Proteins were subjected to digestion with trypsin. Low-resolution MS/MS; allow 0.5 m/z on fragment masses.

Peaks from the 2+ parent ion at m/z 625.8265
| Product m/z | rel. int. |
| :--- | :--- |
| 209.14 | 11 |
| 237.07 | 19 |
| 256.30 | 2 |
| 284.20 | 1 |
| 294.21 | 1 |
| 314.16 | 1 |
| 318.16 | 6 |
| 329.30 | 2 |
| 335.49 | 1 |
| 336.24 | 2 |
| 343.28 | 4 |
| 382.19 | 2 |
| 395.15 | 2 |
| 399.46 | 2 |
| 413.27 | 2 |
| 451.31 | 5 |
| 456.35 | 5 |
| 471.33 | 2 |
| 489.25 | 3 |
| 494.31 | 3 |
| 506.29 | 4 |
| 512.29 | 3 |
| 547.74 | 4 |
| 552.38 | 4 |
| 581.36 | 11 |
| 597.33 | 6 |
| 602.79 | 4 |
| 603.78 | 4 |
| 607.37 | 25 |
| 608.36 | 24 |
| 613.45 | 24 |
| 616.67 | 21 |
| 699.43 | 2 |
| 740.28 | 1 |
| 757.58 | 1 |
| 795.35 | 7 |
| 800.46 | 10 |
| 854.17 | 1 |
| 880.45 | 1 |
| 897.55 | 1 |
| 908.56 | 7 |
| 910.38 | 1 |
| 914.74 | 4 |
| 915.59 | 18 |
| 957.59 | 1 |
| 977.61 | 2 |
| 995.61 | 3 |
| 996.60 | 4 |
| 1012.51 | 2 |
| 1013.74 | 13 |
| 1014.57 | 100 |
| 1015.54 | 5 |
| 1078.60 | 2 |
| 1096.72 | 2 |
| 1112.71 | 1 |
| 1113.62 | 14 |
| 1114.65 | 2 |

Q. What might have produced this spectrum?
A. HVVDTNEISTK(+8)
Confidence: near certain, 99%
Close rivals: none found

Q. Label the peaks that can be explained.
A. [(209.14, "a2"), (237.07, "b2"), (256.30, "y2"), (318.16, "b3-H2O"), (336.24, "b3"), (343.28, "y3"), (451.31, "b4"), (456.35, "y4"), (552.38, "b5"), (616.67, "precursor-H2O++"), (795.35, "b7"), (800.46, "y7"), (908.56, "b8"), (915.59, "y8"), (977.61, "b9-H2O"), (995.61, "b9"), (996.60, "y9-H2O"), (1014.57, "y9"), (1015.54, "y9 M+1"), (1078.60, "b10-H2O"), (1113.62, "y10"), (1114.65, "y10 M+1")]

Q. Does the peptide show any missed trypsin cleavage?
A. Missed sites: 0.